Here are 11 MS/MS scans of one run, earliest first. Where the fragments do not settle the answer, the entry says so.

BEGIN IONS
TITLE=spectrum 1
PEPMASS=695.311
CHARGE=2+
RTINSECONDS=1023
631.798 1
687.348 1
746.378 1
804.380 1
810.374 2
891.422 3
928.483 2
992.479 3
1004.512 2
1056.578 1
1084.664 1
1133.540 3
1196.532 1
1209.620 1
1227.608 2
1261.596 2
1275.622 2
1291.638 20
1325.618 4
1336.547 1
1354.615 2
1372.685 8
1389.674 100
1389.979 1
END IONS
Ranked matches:
* GNKS(+79.97)ISM(+15.99)SVAGSR (low, 50%)
Annotated peaks: y8 = 810.374; y8-CH4SO = 746.378; y10-H3PO4 = 992.479

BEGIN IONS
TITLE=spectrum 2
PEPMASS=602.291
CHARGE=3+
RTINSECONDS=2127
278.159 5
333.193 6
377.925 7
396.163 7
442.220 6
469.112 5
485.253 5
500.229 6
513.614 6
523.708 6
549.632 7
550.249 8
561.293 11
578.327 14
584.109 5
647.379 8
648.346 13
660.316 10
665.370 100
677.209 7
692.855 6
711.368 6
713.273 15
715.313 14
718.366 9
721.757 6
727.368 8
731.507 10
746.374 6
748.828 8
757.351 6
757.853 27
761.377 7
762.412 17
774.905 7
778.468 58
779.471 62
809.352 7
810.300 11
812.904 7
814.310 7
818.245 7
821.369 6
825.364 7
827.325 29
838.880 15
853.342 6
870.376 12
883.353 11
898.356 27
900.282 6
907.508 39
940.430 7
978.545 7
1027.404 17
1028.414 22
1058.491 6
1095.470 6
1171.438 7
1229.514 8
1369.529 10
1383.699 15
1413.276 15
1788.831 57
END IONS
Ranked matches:
* KYEEM(+31.99)NAEISQFKR (high, 90%)
Mods: dioxidation on M5 | Chemical formula: C77H121N21O27S | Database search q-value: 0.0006 | Protein: Guanylate-binding protein 6 (GBP6, Q6ZN66)
Annotated peaks: y5 = 665.370; y5 2+ = 333.193; y6 +I = 778.468; y7 +E = 907.508; y8 +A = 978.545; y12 2+ = 757.351; y13 2+ +Y = 838.880; b4 = 550.249; b5 +M(+31.99) = 713.273; b6 +N = 827.325; b7 +A = 898.356; b8 +E = 1027.404; y5-NH3 = 648.346; y12-NH3 2+ = 748.828; b6-NH3 = 810.300; b8 isotope = 1028.414

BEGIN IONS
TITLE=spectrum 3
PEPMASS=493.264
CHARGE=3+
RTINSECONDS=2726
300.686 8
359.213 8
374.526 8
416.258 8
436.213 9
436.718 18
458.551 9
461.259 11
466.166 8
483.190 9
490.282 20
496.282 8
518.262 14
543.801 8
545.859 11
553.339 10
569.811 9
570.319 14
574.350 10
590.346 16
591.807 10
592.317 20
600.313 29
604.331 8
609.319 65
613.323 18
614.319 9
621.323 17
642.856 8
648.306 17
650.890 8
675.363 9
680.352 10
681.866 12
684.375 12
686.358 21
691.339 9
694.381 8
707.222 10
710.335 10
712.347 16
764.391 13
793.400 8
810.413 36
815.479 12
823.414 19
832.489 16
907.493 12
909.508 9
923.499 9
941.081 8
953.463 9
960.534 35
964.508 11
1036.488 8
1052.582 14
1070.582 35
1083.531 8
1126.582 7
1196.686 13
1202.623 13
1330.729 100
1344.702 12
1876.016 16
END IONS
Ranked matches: unknown

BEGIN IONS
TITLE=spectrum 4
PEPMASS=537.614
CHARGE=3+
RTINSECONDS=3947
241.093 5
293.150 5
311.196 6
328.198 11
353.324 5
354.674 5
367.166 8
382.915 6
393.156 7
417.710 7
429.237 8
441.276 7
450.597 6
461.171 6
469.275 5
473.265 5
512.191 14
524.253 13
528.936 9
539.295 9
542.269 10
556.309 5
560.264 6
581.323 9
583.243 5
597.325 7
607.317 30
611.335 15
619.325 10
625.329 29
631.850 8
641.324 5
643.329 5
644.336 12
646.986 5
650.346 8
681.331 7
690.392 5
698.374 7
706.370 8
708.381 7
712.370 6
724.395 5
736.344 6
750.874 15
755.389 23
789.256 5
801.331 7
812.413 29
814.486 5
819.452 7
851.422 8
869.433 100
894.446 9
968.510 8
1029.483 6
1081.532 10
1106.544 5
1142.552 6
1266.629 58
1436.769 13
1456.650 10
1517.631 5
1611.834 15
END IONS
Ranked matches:
* AIGGGLSSVGGGSSTIKY (high, 90%)
Mods: none | Chemical formula: C69H115N19O25 | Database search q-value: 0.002 | Cleavage: one end was not made by the enzyme
Annotated peaks: y5 = 611.335; y6 +S = 698.374; y7 +G = 755.389; y8 +G = 812.413; y9 +G = 869.433; y10 +V = 968.510; y12 +SS = 1142.552; b6 = 469.275; b7 +S = 556.309; b8 +S = 643.329; y2-NH3 = 293.150; y9-H2O = 851.422; y13-H2O 2+ = 619.325; b8-H2O = 625.329; b9-H2O = 724.395; b17-H2O 2+ = 706.370

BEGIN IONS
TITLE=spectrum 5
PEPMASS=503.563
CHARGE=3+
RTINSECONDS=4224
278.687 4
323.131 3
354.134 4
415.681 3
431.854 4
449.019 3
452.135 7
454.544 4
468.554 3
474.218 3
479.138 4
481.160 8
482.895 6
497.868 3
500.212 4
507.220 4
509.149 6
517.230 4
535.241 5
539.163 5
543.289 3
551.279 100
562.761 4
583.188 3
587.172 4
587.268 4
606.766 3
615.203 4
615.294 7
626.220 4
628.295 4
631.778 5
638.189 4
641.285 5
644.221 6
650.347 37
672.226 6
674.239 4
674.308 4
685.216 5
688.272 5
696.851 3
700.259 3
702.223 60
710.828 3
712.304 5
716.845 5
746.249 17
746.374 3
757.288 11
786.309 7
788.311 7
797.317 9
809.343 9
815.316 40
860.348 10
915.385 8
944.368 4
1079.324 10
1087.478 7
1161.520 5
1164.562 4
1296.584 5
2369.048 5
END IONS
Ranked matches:
* SPASDTYIVFGEAK and an aluminium ion in place of three protons (+23.958 Da), position not fixed by the fragments (very low, 30%)
Annotated peaks: y5 = 551.279; y6 +V = 650.347; b6 = 583.188; b7 +Y = 746.249; b10-H2O = 1087.478

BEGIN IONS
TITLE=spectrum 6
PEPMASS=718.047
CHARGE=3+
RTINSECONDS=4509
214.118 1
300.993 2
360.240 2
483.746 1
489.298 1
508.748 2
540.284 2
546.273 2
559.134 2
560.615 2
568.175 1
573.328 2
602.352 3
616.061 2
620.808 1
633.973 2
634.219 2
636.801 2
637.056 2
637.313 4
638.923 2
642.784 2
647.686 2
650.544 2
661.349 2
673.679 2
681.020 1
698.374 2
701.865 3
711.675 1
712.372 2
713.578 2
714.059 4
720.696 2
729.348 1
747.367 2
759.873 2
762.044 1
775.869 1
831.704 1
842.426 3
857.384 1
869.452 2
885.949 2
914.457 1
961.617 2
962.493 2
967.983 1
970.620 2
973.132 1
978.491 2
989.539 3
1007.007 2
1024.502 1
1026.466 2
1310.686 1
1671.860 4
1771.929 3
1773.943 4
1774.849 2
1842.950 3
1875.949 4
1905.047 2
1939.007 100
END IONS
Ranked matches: unidentified

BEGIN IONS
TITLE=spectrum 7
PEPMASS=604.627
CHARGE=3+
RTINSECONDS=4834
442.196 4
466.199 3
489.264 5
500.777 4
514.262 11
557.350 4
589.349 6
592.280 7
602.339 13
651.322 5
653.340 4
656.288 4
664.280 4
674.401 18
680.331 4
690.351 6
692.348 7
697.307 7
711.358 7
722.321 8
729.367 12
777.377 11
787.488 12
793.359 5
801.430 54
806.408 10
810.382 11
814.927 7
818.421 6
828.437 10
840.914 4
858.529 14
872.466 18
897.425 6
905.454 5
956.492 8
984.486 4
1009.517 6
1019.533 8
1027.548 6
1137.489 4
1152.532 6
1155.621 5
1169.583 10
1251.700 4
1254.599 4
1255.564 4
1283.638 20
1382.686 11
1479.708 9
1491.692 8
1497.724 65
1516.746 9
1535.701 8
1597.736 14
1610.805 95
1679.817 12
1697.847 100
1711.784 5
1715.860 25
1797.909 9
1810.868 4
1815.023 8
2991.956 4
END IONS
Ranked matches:
* TITLEVEPSDTIENVK plus an aluminium ion in place of three protons (+23.958 Da), site not determined (low, 40%)
Annotated peaks: y4 = 489.264; y5 +I = 602.339; y7 +DT = 818.421; y8 +S = 905.454; y11 +VE(+23.96)P = 1254.599; y14 +TLE = 1597.736; b7 = 810.382; y9-H2O = 984.486; y10-H2O = 1137.489; y13-NH3 = 1479.708

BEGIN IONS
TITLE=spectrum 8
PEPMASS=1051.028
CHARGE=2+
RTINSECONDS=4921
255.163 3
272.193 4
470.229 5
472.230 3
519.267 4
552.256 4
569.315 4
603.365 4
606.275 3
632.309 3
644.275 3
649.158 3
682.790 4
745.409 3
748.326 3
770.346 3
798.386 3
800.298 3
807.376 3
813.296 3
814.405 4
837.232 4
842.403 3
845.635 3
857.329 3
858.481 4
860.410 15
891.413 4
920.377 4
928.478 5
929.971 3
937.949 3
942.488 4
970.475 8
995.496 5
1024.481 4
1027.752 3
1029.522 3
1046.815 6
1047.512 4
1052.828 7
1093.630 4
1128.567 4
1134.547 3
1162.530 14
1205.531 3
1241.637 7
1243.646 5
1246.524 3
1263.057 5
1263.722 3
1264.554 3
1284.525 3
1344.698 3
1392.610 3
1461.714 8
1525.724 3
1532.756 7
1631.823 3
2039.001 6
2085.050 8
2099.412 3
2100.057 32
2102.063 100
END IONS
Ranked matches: none found

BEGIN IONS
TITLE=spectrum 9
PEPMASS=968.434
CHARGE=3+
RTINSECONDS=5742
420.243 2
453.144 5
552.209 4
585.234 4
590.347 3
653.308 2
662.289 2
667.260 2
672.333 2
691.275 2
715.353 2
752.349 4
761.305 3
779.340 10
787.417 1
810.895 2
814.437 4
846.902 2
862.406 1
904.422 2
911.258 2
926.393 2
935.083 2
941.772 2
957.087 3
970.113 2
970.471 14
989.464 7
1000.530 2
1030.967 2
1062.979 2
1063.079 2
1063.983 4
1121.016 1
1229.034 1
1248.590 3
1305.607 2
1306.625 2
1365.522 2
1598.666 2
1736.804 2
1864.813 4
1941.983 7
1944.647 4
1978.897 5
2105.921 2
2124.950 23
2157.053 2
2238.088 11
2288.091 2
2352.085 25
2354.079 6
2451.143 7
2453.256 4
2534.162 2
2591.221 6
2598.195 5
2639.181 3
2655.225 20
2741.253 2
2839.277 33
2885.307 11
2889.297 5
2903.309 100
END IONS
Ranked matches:
* TM(+31.99)GMVNIFNGDADLSGM(+15.99)TWSHGLSVSK (low, 55%)
* TMGM(+31.99)VNIFNGDADLSGM(+15.99)TWSHGLSVSK (very low, 25%)
Protein: Serpin B4 (SERPINB4, P48594)
Annotated peaks (first sequence): y4 = 420.243; y6 +GL = 590.347; y8 +SH = 814.437; y9 +W = 1000.530; y11 +M(+15.99)T = 1248.590; y12 +G = 1305.607; y12 2+ = 653.308; y15 2+ +DLS = 810.895; y19 2+ = 989.464; y20 +F = 2124.950; y20 2+ = 1062.979; y21 +I = 2238.088; y22 +N = 2352.085; y23 +V = 2451.143; y25 +GM = 2639.181; b4 = 453.144; b5 +V = 552.209; b7 +NI = 779.340; b8 +F = 926.393; b15 = 1598.666; y22-CH4SO = 2288.091

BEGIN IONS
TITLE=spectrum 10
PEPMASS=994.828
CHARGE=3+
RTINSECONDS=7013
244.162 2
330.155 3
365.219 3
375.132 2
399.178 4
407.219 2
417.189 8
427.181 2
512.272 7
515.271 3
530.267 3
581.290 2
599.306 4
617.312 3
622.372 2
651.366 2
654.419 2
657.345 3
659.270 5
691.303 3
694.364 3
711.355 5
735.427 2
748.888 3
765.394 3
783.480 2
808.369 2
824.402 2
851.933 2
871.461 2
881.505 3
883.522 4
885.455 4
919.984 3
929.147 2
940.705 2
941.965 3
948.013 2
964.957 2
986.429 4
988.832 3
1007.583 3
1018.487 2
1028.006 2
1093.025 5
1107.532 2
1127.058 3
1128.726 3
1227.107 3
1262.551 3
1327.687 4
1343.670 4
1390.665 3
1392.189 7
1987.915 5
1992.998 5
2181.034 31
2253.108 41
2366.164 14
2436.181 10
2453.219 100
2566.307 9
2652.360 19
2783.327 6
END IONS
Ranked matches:
* SLESISLAENTQDVRDDDIFIITYPK (low, 60%)
Annotated peaks: y2 +PK = 244.162; y7 = 881.505; y19 = 2253.108; y19 2+ = 1127.058; y20 +L = 2366.164; y21 +S = 2453.219; y21 2+ = 1227.107; y22 +I = 2566.307; b6 = 617.312; y17-NH3 2+ = 1018.487; y21-NH3 = 2436.181; b5-H2O = 512.272; b6-H2O = 599.306; b18-NH3 2+ = 986.429; precursor-H2O 3+ = 988.832

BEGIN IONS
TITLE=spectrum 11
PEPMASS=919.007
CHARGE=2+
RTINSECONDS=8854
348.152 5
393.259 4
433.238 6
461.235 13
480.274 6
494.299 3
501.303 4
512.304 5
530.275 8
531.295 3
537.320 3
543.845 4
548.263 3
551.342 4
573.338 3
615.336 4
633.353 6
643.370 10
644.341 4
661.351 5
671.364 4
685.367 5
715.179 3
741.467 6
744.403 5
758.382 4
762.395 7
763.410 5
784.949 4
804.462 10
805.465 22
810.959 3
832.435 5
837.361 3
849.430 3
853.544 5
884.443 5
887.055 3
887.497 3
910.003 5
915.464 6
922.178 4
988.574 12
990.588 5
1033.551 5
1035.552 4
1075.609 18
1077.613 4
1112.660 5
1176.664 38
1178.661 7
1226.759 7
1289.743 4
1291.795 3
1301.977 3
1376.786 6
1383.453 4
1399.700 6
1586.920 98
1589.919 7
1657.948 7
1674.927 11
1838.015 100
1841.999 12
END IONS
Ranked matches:
* YSPISITSALGM(+15.99)VLLGAK (high, 90%)
Mods: oxidation on M12 | Chemical formula: C83H141N19O25S | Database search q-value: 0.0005 | Cleavage: one end was not made by the enzyme
Annotated peaks: y8 = 804.462; y10 +AL = 988.574; y11 +S = 1075.609; y12 +T = 1176.664; y13 +I = 1289.743; y14 +S = 1376.786; y16 +PI = 1586.920; b3 +YSP = 348.152; b4 +I = 461.235; b5 +S = 548.263; b6 +I = 661.351; b7 +T = 762.395; b8 +S = 849.430; b10 +AL = 1033.551; y9-CH4SO = 853.544; y12-CH4SO = 1112.660; y16-H2O 2+ = 784.949; b7-H2O = 744.403; a6 = 633.353; precursor-H2O 2+ = 910.003; internal PISIT = 512.304

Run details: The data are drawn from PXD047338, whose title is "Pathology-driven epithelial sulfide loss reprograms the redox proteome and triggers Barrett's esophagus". Source species: Homo sapiens. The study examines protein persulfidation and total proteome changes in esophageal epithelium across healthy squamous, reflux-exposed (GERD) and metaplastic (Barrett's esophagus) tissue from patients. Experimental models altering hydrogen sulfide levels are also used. Experimental condition: material: esophageal biopsy. Protein digestion was performed with trypsin. Instrument of acquisition: timsTOF Pro 2.